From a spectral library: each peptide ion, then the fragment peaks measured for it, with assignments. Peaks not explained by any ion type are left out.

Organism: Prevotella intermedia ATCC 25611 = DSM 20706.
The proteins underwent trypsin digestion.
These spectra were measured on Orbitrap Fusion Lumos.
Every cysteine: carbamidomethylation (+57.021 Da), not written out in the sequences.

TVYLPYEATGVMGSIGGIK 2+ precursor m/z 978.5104
136.075 58 Imm-Y
173.128 27 a2
201.123 100 b2
233.128 16 PY-CO internal
261.123 20 PY internal
364.187 59 b3
390.166 14 PYE internal
631.377 18 y7
762.412 26 y8
918.509 34 y10
1019.549 22 y11
1090.592 29 y12
1219.627 29 y13
1479.746 92 y15
Posterior probability: 0.99

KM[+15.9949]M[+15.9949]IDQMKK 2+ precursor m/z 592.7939
101.071 2 Imm-Q
101.107 2 a1
129.102 55 y1-H2O
130.086 5 y1-NH3
147.112 15 y1
212.139 5 b2-CH4SO
275.207 9 y2
496.749 13 y8-CH4SO++
517.279 4 y4-NH3
528.750 7 y8++
534.306 8 y4
560.796 100 prec-CH4SO++
583.792 6 prec-H2O++
584.284 11 prec-NH3++
587.283 8 b5-CH4SO
651.285 8 b5
779.343 7 b6
845.453 8 y7-CH4SO
846.383 14 b7-CH4SO
909.451 6 y7
910.380 8 b7
974.484 5 b8-CH4SO
992.490 18 y8-CH4SO
1038.475 7 b8
Posterior probability: 0.99

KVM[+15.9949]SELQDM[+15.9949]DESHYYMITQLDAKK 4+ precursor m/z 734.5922
129.102 60 y1-H2O
130.086 8 y1-NH3
136.075 29 Imm-Y
147.113 19 y1
200.139 9 AK internal
230.113 12 TQ internal
275.208 10 y2
346.245 31 y3
402.235 16 y7++
461.272 38 y4
574.356 49 y5
591.280 38 b5
676.368 9 a6
684.403 9 y6-H2O
685.386 21 y6-NH3
702.414 41 y6
704.364 38 b6
730.334 9 prec-NH3++++
745.325 9 b18+++
781.825 19 b13++
799.406 11 y13++
803.462 100 y7
854.358 10 b14-H2O++
863.359 31 b14++
916.546 30 y8
921.439 14 y15++
936.381 13 b15-NH3++
936.885 22 b15-NH3++ isotope
944.889 57 b15++
947.448 16 b8
994.956 10 y16++
1001.903 10 b16-NH3++
1002.404 16 b16-NH3++ isotope
1010.410 53 b16++
1020.469 13 y17-CH4SO++
1047.583 13 y9
1052.469 12 y17++
1066.958 12 b17++
1076.475 8 b9-H2O
1107.984 9 y18-NH3++
1210.645 12 y10
Posterior probability: 0.99

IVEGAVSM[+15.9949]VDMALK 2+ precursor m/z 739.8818
147.113 14 y1
185.164 100 a2
213.159 59 b2
258.108 20 EGA internal
331.233 13 y3
357.177 22 VEGA internal
399.224 13 b4
676.368 15 y6
846.435 35 y8-CH4SO
910.436 69 y8
1009.504 34 y9
1073.566 27 y11-CH4SO
1137.560 23 y11
1138.562 24 y11 isotope
1202.605 38 y12-CH4SO
1266.601 35 y12
Posterior probability: 0.95

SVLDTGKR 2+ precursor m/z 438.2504
84.080 3 Imm-K-NH3
86.096 18 Imm-L/I
158.092 2 y1-NH3
159.113 100 a2
175.119 14 y1
186.124 1 GK internal
187.107 35 b2
201.123 4 LD-CO internal
229.118 4 LD internal
231.145 3 y4++
286.188 1 y2-NH3
288.658 3 y5++
300.190 1 b3
336.195 4 y6-H2O++
345.201 19 y6++
360.235 7 y3
394.735 3 y7++
415.218 1 b4
429.247 1 prec-H2O++
444.255 2 y4-NH3
461.283 42 y4
555.276 2 b6-H2O
558.299 2 y5-H2O
559.288 2 y5-NH3
576.309 40 y5
671.383 2 y6-H2O
672.372 3 y6-NH3
689.393 80 y6
788.459 1 y7
Posterior probability: 0.99

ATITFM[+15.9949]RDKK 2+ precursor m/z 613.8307
86.096 32 Imm-L/I
129.102 47 y1-H2O
130.086 17 y1-NH3
145.097 16 a2
147.112 38 y1
155.081 5 b2-H2O
173.092 30 b2
187.143 9 TI-CO internal
215.139 12 TI internal
257.197 16 y2-H2O
258.181 7 a3
268.165 30 b3-H2O
275.207 100 y2
369.214 6 b4-H2O
387.224 10 b4
390.234 8 y3
420.723 5 y6++
439.248 8 y7-CH4SO++
471.247 15 y7++
495.790 17 y8-CH4SO++
518.782 8 y8-H2O++
527.788 21 y8++
540.778 5 b9++
578.313 18 y9++
581.833 86 prec-CH4SO++
604.825 33 prec-H2O++
629.373 10 y5-CH4SO
693.372 8 y5
773.428 6 b7-CH4SO
776.442 20 y6-CH4SO
840.441 20 y6
877.489 34 y7-CH4SO
888.457 63 b8-CH4SO
923.474 6 y7-H2O
934.452 5 b8-H2O
941.487 46 y7
952.456 76 b8
990.573 13 y8-CH4SO
1016.552 15 b9-CH4SO
1054.571 16 y8
1080.551 9 b9
Posterior probability: 0.99